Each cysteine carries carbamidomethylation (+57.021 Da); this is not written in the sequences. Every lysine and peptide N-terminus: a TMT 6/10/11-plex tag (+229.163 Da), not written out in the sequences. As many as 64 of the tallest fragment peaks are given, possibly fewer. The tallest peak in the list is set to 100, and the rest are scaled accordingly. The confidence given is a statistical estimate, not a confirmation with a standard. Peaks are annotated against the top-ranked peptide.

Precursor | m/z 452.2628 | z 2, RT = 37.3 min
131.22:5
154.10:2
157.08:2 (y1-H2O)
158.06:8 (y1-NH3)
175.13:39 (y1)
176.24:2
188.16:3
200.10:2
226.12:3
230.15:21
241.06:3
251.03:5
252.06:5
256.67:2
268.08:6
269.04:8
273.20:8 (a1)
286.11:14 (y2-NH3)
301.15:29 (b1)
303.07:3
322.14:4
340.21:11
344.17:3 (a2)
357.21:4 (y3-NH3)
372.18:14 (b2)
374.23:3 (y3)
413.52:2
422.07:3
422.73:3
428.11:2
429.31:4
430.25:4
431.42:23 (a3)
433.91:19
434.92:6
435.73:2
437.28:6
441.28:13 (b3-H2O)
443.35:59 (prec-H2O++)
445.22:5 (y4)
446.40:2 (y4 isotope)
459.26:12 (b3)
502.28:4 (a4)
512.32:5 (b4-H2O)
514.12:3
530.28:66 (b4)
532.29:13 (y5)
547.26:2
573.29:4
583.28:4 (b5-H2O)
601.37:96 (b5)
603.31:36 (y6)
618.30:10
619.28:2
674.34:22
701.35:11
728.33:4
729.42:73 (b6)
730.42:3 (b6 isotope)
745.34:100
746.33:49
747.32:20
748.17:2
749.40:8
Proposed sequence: AASAAQR [almost certain, 99%]
Formula: C34[13C]4H67N12[15N]O12 | Calculated monoisotopic mass: 902.5137 Da | Share of listed intensity explained: 59% | Precursor neutral mass: 902.511 Da

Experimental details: The sample was taken from Rattus norvegicus. Experimental condition: strain: Han Wistar (RjHan:WI); time: 12 weeks on diet; diet: CDAA and CSAA animals mixed in one TMT plex. Proteins were cut into peptides with trypsin. The instrument in this experiment was Orbitrap Fusion Lumos; ions were fragmented by CID. Fragment m/z values are accurate only to about 0.5.